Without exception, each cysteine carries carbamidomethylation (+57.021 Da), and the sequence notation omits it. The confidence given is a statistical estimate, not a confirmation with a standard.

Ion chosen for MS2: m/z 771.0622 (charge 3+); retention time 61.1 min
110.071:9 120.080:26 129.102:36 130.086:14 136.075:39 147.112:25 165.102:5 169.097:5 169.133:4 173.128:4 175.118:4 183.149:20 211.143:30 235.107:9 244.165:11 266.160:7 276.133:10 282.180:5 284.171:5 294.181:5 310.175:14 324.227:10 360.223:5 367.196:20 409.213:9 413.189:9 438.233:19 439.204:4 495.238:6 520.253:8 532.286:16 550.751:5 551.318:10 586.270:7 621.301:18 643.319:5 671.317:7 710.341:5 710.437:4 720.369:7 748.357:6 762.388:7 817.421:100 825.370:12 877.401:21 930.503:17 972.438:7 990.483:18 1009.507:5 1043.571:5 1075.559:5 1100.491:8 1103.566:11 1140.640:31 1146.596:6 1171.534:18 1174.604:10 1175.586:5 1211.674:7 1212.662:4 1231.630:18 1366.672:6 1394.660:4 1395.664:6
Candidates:
* HKDETVDFQAPLLPVTCGGVK (99%)
Modifications: only the fixed ones
Error: -1.3 ppm
Bond coverage: 13 of 20
Species: Homo sapiens
Stretches of unproven order: H1-K2, D3-V6, P11-L12, G18-V20
Peak labels: Imm-H 110.071 | Imm-F 120.080 | y1-H2O 129.102 | y1-NH3 130.086 | y1 147.112 | internal AP 169.097 | internal PL-CO 183.149 | internal PL 211.143 | b2 266.160 | internal FQ 276.133 | internal APL 282.180 | internal PLL 324.227 | y4 360.223 | y8++ 409.213 | b7++ 413.189 | y5 520.253 | b9++ 550.751 | b10++ 586.270 | y6 621.301 | b6 710.341 | y7 720.369 | y8 817.421 | b7 825.370 | y9 930.503 | b8 972.438 | b9 1100.491 | y11 1140.640 | b10 1171.534 | y12 1211.674

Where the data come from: The sample derives from Homo sapiens. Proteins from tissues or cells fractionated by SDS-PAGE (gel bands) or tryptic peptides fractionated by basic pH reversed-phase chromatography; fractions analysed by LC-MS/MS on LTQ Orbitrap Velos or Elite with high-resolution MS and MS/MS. The sample: clinical group: histologically normal; time: adult; material: B cells; extract: basic reversed-phase peptide fractionation; method: basic reversed-phase fractionation, LTQ Orbitrap Elite; fraction: 15. The peptides result from digestion with trypsin. The peptide ions were fragmented by HCD.